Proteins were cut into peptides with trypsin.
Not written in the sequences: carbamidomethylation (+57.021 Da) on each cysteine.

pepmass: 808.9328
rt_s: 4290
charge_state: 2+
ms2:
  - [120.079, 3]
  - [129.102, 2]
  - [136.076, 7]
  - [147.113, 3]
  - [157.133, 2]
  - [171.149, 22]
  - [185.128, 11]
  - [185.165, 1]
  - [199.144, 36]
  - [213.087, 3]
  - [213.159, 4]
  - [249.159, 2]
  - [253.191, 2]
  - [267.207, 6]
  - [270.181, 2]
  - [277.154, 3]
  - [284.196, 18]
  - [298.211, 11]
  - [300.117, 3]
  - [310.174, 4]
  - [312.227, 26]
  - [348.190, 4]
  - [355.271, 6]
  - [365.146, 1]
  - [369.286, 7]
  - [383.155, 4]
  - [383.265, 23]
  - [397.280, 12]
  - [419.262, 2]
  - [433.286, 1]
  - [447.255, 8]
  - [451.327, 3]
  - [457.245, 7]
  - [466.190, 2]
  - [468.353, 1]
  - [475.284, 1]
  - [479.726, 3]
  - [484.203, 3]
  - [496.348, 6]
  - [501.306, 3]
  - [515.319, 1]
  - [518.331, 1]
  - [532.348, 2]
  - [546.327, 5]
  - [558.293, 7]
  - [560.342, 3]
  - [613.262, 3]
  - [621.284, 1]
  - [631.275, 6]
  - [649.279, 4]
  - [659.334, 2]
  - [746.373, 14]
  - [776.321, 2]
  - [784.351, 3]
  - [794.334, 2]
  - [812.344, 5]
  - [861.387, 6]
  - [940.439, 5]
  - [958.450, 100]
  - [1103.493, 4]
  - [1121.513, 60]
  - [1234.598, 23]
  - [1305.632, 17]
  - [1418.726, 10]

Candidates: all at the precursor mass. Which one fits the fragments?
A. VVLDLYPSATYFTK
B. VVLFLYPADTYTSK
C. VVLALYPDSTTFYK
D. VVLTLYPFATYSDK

Option: C; peptide: VVLALYPDSTTFYK. Ion matches (b and y): 7 for A, 5 for B, 16 for C and 5 for D.

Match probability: 99%
Peak annotations:
mz,ion
958.450,y8
1121.513,y9
199.144,b2
312.227,b3
1234.598,y10
383.265,b4
171.149,a2
284.196,internal VLA
1305.632,y11
746.373,y6
397.280,internal VLAL
185.128,internal LA
298.211,internal LAL
1418.726,y12
457.245,y3
558.293,y4
136.076,imm Y
355.271,a4
496.348,b5
940.439,y8-H2O
213.159,internal VL
1103.493,y9-H2O
649.279,internal PDSTTF
310.174,y2
348.190,internal ALY
300.117,internal PDS
120.079,imm F
277.154,internal LY
479.726,y8++
213.087,internal PD
147.113,y1
157.133,internal LA-CO
659.334,y5
249.159,internal LY-CO
129.102,y1-H2O
468.353,a5
185.165,internal VL-CO